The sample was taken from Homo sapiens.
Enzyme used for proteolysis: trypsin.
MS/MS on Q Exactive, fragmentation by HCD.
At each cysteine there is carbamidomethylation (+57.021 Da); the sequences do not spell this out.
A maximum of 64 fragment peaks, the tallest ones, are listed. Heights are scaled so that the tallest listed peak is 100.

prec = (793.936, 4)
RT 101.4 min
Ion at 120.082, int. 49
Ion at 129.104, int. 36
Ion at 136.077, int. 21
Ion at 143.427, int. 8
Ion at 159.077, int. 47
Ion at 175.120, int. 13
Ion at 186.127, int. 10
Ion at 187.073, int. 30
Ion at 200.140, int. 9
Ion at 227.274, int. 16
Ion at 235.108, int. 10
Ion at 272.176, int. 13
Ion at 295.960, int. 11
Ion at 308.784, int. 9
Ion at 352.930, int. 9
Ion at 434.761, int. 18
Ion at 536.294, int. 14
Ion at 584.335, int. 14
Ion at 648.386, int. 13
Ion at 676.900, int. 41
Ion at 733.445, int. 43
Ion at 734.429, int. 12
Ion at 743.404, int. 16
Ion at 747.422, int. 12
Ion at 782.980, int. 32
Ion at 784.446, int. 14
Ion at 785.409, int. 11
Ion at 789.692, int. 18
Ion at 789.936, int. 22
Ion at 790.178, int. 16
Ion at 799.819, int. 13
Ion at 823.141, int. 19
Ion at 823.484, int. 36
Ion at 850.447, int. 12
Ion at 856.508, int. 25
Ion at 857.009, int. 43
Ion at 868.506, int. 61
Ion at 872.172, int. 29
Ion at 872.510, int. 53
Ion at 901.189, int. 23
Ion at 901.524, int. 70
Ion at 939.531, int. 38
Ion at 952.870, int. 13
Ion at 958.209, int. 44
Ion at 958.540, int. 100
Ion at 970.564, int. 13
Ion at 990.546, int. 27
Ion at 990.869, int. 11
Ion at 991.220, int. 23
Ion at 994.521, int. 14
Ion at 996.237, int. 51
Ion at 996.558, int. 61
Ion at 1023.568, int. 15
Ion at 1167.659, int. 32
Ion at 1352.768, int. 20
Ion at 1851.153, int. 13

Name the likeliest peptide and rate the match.
* DANGNSFATRLSNIFVIGKGNKPWISLPR - 99%

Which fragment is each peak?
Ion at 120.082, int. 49 immonium F
Ion at 129.104, int. 36 ?
Ion at 136.077, int. 21 ?
Ion at 143.427, int. 8 ?
Ion at 159.077, int. 47 a2
Ion at 175.120, int. 13 y1
Ion at 186.127, int. 10 ?
Ion at 187.073, int. 30 b2
Ion at 200.140, int. 9 ?
Ion at 227.274, int. 16 ?
Ion at 235.108, int. 10 int(SF)
Ion at 272.176, int. 13 y2
Ion at 295.960, int. 11 ?
Ion at 308.784, int. 9 ?
Ion at 352.930, int. 9 ?
Ion at 434.761, int. 18 y7++
Ion at 536.294, int. 14 ?
Ion at 584.335, int. 14 y10++
Ion at 648.386, int. 13 y11++
Ion at 676.900, int. 41 y12++
Ion at 733.445, int. 43 y13++
Ion at 734.429, int. 12 ?
Ion at 743.404, int. 16 ?
Ion at 747.422, int. 12 y27++++
Ion at 782.980, int. 32 y14++
Ion at 784.446, int. 14 ?
Ion at 785.409, int. 11 ?
Ion at 789.692, int. 18 p-NH3++++
Ion at 789.936, int. 22 p-NH3++++ 13C
Ion at 790.178, int. 16 ?
Ion at 799.819, int. 13 ?
Ion at 823.141, int. 19 y22+++
Ion at 823.484, int. 36 ?
Ion at 850.447, int. 12 ?
Ion at 856.508, int. 25 y15++
Ion at 857.009, int. 43 y15++ 13C
Ion at 868.506, int. 61 y7
Ion at 872.172, int. 29 y23+++
Ion at 872.510, int. 53 y23+++ 13C
Ion at 901.189, int. 23 y24+++
Ion at 901.524, int. 70 y24+++ 13C
Ion at 939.531, int. 38 ?
Ion at 952.870, int. 13 ?
Ion at 958.209, int. 44 y26+++
Ion at 958.540, int. 100 y26+++ 13C
Ion at 970.564, int. 13 ?
Ion at 990.546, int. 27 ?
Ion at 990.869, int. 11 ?
Ion at 991.220, int. 23 ?
Ion at 994.521, int. 14 b19-H2O++
Ion at 996.237, int. 51 y27+++
Ion at 996.558, int. 61 ?
Ion at 1023.568, int. 15 ?
Ion at 1167.659, int. 32 y10
Ion at 1352.768, int. 20 y12
Ion at 1851.153, int. 13 ?